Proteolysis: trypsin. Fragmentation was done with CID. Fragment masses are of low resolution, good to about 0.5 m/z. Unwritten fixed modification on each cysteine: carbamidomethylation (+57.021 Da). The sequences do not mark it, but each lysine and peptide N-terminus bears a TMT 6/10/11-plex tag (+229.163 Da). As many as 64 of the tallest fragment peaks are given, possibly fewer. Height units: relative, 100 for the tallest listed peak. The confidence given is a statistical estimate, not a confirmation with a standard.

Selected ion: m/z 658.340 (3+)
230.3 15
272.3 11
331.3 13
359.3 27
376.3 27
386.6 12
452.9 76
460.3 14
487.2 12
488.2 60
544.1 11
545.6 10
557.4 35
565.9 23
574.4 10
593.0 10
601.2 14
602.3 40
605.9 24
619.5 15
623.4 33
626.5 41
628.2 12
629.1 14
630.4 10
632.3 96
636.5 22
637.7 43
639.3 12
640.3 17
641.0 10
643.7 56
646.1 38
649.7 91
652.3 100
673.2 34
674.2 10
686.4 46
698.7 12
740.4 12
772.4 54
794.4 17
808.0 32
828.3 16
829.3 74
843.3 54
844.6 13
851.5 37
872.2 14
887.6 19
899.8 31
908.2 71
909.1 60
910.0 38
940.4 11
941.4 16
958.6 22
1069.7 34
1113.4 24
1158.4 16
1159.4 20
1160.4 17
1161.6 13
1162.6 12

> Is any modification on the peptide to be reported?
Nope.

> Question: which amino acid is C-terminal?
R (arginine).

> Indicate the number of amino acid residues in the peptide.
Residues: 15.

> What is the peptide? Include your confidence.
- ENEAVAPEFTNRNPR [0.99]

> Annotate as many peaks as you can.
y2 at 272.3, a1 at 331.3, b1 at 359.3, y7^2 at 452.9, y9^2 at 565.9, a3 at 574.4, y10^2 at 601.2, b3 at 602.3, y5-NH3 at 639.3, p-H2O^3 at 652.3, b4 at 673.2, b4+i at 674.2, y12^2 at 686.4, y6-NH3 at 740.4, b5 at 772.4, b12^2 at 794.4, y14^2 at 808.0, b6 at 843.3, b13^2 at 851.5, b14^2 at 899.8, b7 at 940.4

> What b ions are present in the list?
b1, b3, b4, b5, b6, b7, b12, b13 and b14.

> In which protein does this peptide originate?
Large ribosomal subunit protein uL18m (Mrpl18, Q9CQL5), residues 40 to 54.

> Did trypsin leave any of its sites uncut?
1 skipped, after R12.